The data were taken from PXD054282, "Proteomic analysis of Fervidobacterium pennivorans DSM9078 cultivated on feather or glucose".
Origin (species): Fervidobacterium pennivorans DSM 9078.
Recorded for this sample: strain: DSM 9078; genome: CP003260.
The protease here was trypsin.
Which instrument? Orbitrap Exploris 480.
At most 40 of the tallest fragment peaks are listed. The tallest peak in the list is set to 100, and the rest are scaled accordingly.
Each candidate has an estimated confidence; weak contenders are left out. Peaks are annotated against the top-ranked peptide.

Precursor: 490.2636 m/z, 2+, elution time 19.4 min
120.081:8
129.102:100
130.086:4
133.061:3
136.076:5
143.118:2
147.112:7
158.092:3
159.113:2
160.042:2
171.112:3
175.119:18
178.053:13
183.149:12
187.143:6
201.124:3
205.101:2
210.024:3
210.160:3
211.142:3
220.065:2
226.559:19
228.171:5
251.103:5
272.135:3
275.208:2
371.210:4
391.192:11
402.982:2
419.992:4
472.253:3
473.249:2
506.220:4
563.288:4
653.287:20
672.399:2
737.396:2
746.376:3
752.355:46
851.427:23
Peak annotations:
752.355 → y6
851.427 → y7
653.287 → y5
175.119 → y1
391.192 → y3
120.081 → imm F
228.171 → b2
506.220 → y4
158.092 → y1-NH3
210.160 → b2-H2O
211.142 → b2-NH3
Likeliest peptide: KVVFDSER (confidence 0.99)
Modified residues: none | Molecular formula: C43H70N12O14 | Theoretical neutral mass: 978.5134 Da | Precursor mass error: -0.8 ppm | Cleavages seen: 6 of 7 | Source protein: GLUG motif-containing protein (Ferpe_1998, H9UEV3) | Peptide ends: one end was not made by the enzyme